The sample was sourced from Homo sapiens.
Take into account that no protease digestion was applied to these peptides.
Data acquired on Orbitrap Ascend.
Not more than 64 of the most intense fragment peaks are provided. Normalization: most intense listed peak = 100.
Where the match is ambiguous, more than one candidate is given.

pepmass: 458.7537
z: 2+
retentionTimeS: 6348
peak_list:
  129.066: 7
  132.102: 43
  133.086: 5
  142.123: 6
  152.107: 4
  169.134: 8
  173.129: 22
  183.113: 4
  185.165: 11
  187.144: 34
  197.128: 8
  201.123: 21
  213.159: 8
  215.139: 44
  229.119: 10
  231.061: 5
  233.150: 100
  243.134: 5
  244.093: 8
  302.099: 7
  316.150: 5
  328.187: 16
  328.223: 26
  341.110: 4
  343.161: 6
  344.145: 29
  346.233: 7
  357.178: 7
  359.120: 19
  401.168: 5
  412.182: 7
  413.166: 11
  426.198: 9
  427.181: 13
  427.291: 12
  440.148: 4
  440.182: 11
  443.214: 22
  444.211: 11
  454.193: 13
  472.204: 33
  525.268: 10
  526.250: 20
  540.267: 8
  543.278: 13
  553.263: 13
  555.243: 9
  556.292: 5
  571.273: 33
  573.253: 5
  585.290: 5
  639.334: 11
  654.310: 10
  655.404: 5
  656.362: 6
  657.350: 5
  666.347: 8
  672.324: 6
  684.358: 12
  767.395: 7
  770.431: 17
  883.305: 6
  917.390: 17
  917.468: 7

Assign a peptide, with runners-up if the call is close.
  GADDLVLTL - 99%

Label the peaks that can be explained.
y2	233.150
y2-H2O	215.139
y1	132.102
b5	472.204
b6	571.273
internal DDL	344.145
y3-H2O	328.223
internal DDLV	443.214
internal DL-CO	201.123
b4	359.120
y7-H2O	770.431
internal DLV	328.187
b6-H2O	553.263
b5-H2O	454.193
a6	543.278
b7	684.358
y4-H2O	427.291
internal LV-CO	185.165
a5	444.211
internal DL	229.119
b3	244.093
b7-H2O	666.347
internal LV	213.159
b2	129.066
internal ADD	302.099
y3	346.233
b8-H2O	767.395
a7	656.362
internal DD	231.061
y6-H2O	655.404
b4-H2O	341.110

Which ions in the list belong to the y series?
y1, y2 and y3.

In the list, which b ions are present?
b2, b3, b4, b5, b6 and b7.

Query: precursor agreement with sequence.
The error is +1.7 ppm relative to the theoretical m/z of 458.7529.

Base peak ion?
Ion: y2. m/z: 233.150. Corresponds to the last 2 residues (TL), charge 1+.